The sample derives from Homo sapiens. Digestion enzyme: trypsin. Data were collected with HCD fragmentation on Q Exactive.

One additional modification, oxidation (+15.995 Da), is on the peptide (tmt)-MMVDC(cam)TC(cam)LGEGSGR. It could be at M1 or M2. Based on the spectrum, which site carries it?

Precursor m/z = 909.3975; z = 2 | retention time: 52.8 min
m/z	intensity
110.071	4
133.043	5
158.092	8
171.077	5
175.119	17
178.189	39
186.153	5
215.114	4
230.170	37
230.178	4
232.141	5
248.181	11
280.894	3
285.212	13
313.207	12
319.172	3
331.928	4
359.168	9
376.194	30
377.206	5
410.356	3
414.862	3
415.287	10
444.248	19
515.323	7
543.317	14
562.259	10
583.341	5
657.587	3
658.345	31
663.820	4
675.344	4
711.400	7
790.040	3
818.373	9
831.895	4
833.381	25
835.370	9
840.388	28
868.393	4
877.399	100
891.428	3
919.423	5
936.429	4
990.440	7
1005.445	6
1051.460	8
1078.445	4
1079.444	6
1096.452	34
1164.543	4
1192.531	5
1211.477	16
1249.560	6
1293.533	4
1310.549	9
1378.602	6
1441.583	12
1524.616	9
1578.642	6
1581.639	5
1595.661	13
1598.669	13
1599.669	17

The fragment evidence, b1 at 377.206 and y13 at 1441.583, agrees with M1 but not with M2. With the modification at M1, the peptide reads (tmt)-M(ox)MVDC(cam)TC(cam)LGEGSGR.

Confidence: very high
Peak labels:
133.043  immonium C(cam)
158.092  y1-NH3
175.119  y1
215.114  y2-NH3
230.170  cleaved tag
232.141  y2
319.172  y3
359.168  y4-NH3
376.194  y4
377.206  b1
444.248  b2-CH4SO
543.317  b3-CH4SO
562.259  y6
658.345  b4-CH4SO
675.344  y7
818.373  b5-CH4SO
835.370  y8
877.399  parent-CH4SO 2+
919.423  b6-CH4SO
936.429  y9
1078.445  y10-H2O
1079.444  y10-H2O 13C
1096.452  y10
1192.531  b8-CH4SO
1211.477  y11
1249.560  b9-CH4SO
1293.533  y12-NH3
1310.549  y12
1378.602  b10-CH4SO
1441.583  y13